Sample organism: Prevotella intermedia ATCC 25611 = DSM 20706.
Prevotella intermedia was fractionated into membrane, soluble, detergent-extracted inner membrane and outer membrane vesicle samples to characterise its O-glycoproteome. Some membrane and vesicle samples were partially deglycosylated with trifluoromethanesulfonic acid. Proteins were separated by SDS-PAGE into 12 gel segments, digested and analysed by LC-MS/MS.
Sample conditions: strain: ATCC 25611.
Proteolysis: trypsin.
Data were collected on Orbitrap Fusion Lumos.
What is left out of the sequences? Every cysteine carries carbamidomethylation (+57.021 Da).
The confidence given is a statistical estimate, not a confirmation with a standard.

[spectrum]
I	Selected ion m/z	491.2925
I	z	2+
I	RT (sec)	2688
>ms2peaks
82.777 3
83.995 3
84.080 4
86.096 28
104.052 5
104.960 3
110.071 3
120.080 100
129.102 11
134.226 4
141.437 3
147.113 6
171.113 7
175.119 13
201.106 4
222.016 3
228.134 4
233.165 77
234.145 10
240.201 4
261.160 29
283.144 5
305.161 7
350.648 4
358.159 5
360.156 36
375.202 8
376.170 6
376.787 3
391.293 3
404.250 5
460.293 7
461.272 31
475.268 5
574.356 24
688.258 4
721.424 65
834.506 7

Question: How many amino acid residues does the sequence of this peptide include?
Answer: It contains 9 residues.

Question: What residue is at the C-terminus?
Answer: That is lysine (K).

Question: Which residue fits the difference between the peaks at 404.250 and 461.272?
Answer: A gap of 57.022 fits glycine (G), residue mass 57.021.

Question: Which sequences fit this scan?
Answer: FLFIGGLSK, confident

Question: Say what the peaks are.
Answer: Imm-K-NH3 at 84.080, Imm-L/I at 86.096, Imm-F at 120.080, y1-H2O at 129.102, y1 at 147.113, internal IG at 171.113, internal IGG at 228.134, a2 at 233.165, y2 at 234.145, b2 at 261.160, internal FIGG at 375.202, y4 at 404.250, y5 at 461.272, y6 at 574.356, y7 at 721.424, y8 at 834.506

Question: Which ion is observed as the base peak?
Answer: m/z 120.080 corresponds to Imm-F, i.e. the immonium ion of phenylalanine.